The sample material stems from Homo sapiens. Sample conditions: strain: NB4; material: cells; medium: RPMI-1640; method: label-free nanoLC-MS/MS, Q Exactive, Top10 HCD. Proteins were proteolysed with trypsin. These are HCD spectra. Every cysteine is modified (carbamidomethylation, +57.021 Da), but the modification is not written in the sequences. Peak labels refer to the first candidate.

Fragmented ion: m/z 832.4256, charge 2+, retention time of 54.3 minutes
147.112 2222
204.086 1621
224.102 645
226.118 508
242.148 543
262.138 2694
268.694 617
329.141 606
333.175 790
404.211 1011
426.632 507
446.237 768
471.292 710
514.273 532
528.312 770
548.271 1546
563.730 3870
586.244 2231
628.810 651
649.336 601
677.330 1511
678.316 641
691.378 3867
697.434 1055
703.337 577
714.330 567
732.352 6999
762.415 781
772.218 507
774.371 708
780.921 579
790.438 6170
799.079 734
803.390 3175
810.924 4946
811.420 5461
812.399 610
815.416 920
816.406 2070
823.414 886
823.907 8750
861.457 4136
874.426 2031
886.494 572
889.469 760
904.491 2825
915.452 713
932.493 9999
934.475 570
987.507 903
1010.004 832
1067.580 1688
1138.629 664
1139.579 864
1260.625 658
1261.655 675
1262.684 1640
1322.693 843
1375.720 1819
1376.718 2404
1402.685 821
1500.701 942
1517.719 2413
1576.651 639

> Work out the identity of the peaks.
y1 +K = 147.112, y2 +D = 262.138, y3 +A = 333.175, y4 +A = 404.211, y6 +GS = 548.271, y8 +PS = 732.352, y9 +A = 803.390, y10 +A = 874.426, y11 +I = 987.507, b5 = 514.273, b6 +Y = 677.330, b8 +IA = 861.457, b9 +A = 932.493, b13 = 1260.625, b15 +AA = 1402.685, b16 +D = 1517.719, y8-H2O = 714.330, b9-NH3 = 915.452, b16-NH3 = 1500.701, a6 = 649.336, a9 = 904.491, precursor-H2O²⁺ = 823.414, precursor-NH3²⁺ = 823.907

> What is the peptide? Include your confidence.
#1 (+43.01)-RSGVAYIAAPSGSAADK: firm, 99%